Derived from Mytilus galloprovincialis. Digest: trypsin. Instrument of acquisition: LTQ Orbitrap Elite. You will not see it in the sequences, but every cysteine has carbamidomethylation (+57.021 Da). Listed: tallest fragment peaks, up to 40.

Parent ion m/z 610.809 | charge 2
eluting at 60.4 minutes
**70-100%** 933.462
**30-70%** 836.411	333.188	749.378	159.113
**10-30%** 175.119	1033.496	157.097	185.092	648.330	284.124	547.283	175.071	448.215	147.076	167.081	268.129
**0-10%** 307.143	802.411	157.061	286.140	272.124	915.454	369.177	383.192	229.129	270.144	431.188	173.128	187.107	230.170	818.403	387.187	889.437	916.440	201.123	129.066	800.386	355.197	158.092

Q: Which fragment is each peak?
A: 175.119: y1 +R, 333.188: y3 +SA, 448.215: y4 +D, 547.283: y5 +V, 648.330: y6 +T, 749.378: y7 +T, 836.411: y8 +S, 933.462: y9 +P, 175.071: b2 +SS, 158.092: y1-NH3, 229.129: y2-NH3, 431.188: y4-NH3, 818.403: y8-H2O, 915.454: y9-H2O, 916.440: y9-NH3, 157.061: b2-H2O, 270.144: b3-H2O, 147.076: a2, 157.097: int(PS-CO), 167.081: int(PS-H2O), 173.128: int(SL-CO), 185.092: int(PS), 201.123: int(SL), 268.129: int(PST-H2O), 286.140: int(PST), 387.187: int(PSTT)

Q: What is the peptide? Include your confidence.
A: SSLPSTTVDSAR (0.99)

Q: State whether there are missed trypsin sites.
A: No missed sites.